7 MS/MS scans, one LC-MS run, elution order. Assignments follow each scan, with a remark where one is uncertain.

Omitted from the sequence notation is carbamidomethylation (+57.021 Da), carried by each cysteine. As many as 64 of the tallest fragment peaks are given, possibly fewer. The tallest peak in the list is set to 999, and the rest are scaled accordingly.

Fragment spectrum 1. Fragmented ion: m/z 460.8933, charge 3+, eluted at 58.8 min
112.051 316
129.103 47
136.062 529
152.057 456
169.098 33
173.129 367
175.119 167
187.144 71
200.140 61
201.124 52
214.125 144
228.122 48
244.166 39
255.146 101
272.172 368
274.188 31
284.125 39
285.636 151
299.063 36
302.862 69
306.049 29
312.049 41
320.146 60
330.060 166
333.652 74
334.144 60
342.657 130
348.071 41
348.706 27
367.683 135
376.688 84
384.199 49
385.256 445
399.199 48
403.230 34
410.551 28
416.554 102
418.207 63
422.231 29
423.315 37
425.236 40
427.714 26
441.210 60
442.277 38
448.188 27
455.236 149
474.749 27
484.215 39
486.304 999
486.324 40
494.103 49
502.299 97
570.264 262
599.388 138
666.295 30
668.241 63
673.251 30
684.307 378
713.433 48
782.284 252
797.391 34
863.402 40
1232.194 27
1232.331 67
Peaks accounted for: 175.119 y1, 272.172 y2, 385.256 y3, 486.304 y4, 599.388 y5, 713.433 y6, 668.241 b6, 782.284 b7, 448.188 b8^2, 255.146 y2-17, 348.706 y6-17^2, 384.199 b4-98, 455.236 b5-98, 228.122 b5-98^2, 570.264 b6-98, 285.636 b6-98^2, 684.307 b7-98, 342.657 b7-98^2, 797.391 b8-98, 399.199 b8-98^2
Proposed sequence: RSAS[Phospho]ADNLTLPR
Est. probability: 65%
Alternative assignments: RS[Phospho]ASADNLTLPR - 35%
Same sequence; the site is what is uncertain.
From protein: Cyclin-Y (CCNY, Q8ND76); Location: 323-334; Precursor neutral mass: 1379.658 Da

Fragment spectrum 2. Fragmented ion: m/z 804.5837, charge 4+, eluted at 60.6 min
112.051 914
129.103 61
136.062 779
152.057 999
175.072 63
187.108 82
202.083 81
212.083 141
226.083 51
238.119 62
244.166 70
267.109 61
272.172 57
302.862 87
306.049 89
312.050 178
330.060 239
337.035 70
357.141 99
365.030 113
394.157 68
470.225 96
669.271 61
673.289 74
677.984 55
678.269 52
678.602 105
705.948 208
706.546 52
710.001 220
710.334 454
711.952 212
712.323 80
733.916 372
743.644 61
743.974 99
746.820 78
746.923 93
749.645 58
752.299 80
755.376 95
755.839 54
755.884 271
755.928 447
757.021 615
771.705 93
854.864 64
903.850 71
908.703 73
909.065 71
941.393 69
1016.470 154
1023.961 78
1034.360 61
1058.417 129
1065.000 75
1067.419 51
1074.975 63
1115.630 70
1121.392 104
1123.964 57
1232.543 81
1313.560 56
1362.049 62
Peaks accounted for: 394.157 y4, 903.850 b16^2, 678.269 b18^3, 1067.419 b19^2, 711.952 b19^3, 1123.964 b20^2, 749.645 b20^3, 1362.049 b25^2, 941.393 b26^3, 175.072 y2-18, 752.299 b13-17^2, 854.864 b16-98^2, 1058.417 b19-18^2, 1074.975 b20-98^2, 678.602 b18^3+i
Proposed sequence: S[Phospho]KSDNSSHPQKDEGDNPETIMSSGNVNSSS
Est. probability: 25%
Alternative assignments: SKS[Phospho]DNSSHPQKDEGDNPETIMSSGNVNSSS - 15%; SKSDNSS[Phospho]HPQKDEGDNPETIMSSGNVNSSS - 15%; SKSDNS[Phospho]SHPQKDEGDNPETIMSSGNVNSSS - 10%
Same sequence; the site is what is uncertain.
Precursor neutral mass: 3214.306 Da

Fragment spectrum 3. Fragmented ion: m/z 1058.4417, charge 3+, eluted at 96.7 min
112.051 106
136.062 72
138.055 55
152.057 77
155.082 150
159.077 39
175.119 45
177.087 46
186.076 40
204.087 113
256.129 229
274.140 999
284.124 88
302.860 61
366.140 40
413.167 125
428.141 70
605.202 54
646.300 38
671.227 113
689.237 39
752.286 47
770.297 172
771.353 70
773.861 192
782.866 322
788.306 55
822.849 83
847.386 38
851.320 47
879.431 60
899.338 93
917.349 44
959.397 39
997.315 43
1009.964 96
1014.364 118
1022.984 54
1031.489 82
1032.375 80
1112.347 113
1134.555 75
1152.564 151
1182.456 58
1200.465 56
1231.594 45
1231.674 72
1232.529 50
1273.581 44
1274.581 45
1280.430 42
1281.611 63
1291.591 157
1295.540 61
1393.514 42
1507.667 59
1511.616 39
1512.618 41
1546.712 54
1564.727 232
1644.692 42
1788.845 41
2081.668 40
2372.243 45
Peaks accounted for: 177.087 y2, 274.140 y3, 771.353 y8, 1152.564 y11, 1281.611 y12, 1564.727 y15, 782.866 y15^2, 847.386 y16^2, 1031.489 y20^2, 997.315 b9, 1112.347 b10, 1280.430 b12, 1393.514 b13, 159.077 y2-18, 256.129 y3-18, 1134.555 y11-18, 1546.712 y15-18, 773.861 y15-18^2, 1022.984 y20-17^2, 428.141 b5-98, 671.227 b7-98, 770.297 b8-98, 899.338 b9-98, 1014.364 b10-98, 1182.456 b12-98, 1295.540 b13-98, 1511.616 b15-98, 155.082 int. PG, 284.124 int. DPA, 413.167 int. EDPA, 1512.618 b15-98+i
Proposed sequence: DGGS[Phospho]EDQVEDPALSEPGEEPQRPSPSEPGT
Est. probability: 85%
Matched intensity: 67%; Bonds covered: 11 of 29; From protein: Protein phosphatase 1 regulatory subunit 1B (PPP1R1B, Q9UD71); Location: 175-204; Precursor neutral mass: 3172.303 Da

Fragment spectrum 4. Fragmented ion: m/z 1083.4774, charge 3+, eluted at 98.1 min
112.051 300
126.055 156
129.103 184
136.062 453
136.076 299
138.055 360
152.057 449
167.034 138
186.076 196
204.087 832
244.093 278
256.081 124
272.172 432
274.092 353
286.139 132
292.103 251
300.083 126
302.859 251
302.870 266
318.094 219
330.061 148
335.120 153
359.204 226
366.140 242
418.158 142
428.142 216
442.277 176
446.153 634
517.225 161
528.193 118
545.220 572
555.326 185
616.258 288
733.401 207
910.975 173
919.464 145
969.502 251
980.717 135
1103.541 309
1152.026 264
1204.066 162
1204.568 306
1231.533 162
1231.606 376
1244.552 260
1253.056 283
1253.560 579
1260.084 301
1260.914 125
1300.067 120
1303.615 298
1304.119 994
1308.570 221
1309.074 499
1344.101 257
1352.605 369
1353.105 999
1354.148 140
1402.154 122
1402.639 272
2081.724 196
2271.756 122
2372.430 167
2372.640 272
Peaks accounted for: 969.502 y8, 910.975 y16^2, 1152.026 y20^2, 1253.056 y22^2, 1352.605 y24^2, 318.094 b3, 446.153 b4, 545.220 b5, 616.258 b6, 129.103 y1-18, 1204.066 y22-98^2, 1244.552 y22-17^2, 1308.570 y23-17^2, 1303.615 y24-98^2, 1344.101 y24-17^2, 300.083 b3-18, 428.142 b4-18, 528.193 b5-17, 418.158 a4, 517.225 a5, 1204.568 y22-98^2+i, 1253.560 y22^2+i, 1309.074 y23-17^2+i, 1353.105 y24^2+i
Proposed sequence: DSDQVAQSDGEES[Phospho]PAAEEQLLGEHIKEEK
Est. probability: 90%
Matched intensity: 42%; Bonds covered: 8 of 28; From protein: Protein transport protein Sec31A (SEC31A, O94979); Location: 520-548; Precursor neutral mass: 3247.410 Da

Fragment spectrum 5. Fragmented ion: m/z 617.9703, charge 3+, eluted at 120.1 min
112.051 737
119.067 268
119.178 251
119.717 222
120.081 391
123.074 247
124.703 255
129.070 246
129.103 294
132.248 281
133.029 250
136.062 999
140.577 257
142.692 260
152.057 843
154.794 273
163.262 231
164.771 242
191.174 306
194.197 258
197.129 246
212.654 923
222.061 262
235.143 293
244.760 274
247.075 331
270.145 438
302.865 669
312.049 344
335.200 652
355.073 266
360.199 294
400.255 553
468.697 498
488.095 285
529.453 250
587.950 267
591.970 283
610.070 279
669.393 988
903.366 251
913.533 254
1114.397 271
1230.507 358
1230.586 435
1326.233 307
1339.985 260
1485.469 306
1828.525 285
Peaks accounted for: 400.255 y4, 669.393 y7, 335.200 y7^2, 247.075 b2, 129.103 y1-18
Proposed sequence: MDSAVQASLS[Phospho]LPATPVGK
Est. probability: 25%
Alternative assignments: MDSAVQAS[Phospho]LSLPATPVGK - 25%; MDS[Phospho]AVQASLSLPATPVGK - 5%
Same sequence; the site is what is uncertain.
Precursor neutral mass: 1850.889 Da

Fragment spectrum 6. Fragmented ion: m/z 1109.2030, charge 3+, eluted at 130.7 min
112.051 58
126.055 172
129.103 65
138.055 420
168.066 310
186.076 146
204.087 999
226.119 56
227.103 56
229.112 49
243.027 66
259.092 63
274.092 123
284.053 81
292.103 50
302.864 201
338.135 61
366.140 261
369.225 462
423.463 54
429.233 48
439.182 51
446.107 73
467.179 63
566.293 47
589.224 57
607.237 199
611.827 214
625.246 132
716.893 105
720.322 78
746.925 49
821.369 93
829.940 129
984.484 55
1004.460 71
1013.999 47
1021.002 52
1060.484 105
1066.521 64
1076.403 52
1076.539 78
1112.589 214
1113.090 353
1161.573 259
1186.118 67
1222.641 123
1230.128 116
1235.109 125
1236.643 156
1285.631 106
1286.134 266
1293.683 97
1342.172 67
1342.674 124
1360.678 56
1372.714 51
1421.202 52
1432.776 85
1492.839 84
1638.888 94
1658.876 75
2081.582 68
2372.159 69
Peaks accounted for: 369.225 y3, 1222.641 y10, 611.827 y10^2, 1432.776 y12, 716.893 y12^2, 1658.876 y14, 829.940 y14^2, 1161.573 y20^2, 1235.109 y21^2, 1285.631 y22^2, 1342.172 y23^2, 1421.202 y25^2, 227.103 b2, 1004.460 b9, 1112.589 y20-98^2, 1186.118 y21-98^2, 1236.643 y22-98^2, 338.135 b3-18, 467.179 b4-18, 625.246 b6-18, 1076.539 prec-98^3, 1113.090 y20-98^2+i, 1286.134 y22^2+i, 1342.674 y23^2+i
Proposed sequence: EPEEGTLTFPAQSLS[Phospho]PEPLPQEEEKLPPR
Est. probability: 70%
Alternative assignments: EPEEGTLTFPAQS[Phospho]LSPEPLPQEEEKLPPR - 15%
Same sequence; the site is what is uncertain.
From protein: Amyloid beta precursor protein binding family B member 1 (APBB1, O00213); Location: 333-361; Precursor neutral mass: 3324.587 Da

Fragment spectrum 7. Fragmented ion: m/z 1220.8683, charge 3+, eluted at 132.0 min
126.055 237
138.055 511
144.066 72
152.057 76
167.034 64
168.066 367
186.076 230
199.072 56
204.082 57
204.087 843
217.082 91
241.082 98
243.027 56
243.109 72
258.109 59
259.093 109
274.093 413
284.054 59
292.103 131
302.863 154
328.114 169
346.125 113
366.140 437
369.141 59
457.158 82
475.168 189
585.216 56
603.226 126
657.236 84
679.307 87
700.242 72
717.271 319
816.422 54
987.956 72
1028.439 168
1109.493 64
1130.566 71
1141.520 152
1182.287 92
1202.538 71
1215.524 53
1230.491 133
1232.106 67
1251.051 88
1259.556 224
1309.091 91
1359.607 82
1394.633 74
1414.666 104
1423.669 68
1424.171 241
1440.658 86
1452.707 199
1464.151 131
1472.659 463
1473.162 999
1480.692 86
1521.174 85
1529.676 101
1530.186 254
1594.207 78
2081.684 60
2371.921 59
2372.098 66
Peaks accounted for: 679.307 y5, 1028.439 y8, 1141.520 y9, 1452.707 y12, 1109.493 y18^2, 1202.538 y19^2, 1259.556 y20^2, 1309.091 y21^2, 1359.607 y22^2, 1472.659 y24^2, 1529.676 y25^2, 217.082 b2, 346.125 b3, 475.168 b4, 603.226 b5, 717.271 b6, 1251.051 y20-17^2, 1423.669 y24-98^2, 1440.658 y24-64^2, 1464.151 y24-17^2, 1480.692 y25-98^2, 1521.174 y25-17^2, 199.072 b2-18, 328.114 b3-18, 457.158 b4-18, 585.216 b5-18, 700.242 b6-17, 1473.162 y24^2+i, 1530.186 y25^2+i
Proposed sequence: DTEEQNPETVNWEDRPST[Phospho]PTILGYEVM[Oxidation]EER
Est. probability: 60%
Alternative assignments: DTEEQNPETVNWEDRPS[Phospho]TPTILGYEVM[Oxidation]EER - 30%
Same sequence; the site is what is uncertain.
From protein: Sorting nexin-16 (SNX16, P57768); Location: 92-121; Precursor neutral mass: 3659.583 Da

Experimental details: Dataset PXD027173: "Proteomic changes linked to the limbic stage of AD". Species sampled: Homo sapiens. Recorded for this sample: material: brain tissue, entorhinal cortex; clinical group: Alzheimer's disease (Braak stage III-IV); extract: Fe(III)-IMAC phosphopeptide enrichment. The proteins had been digested by trypsin. Acquired on Q Exactive HF with HCD.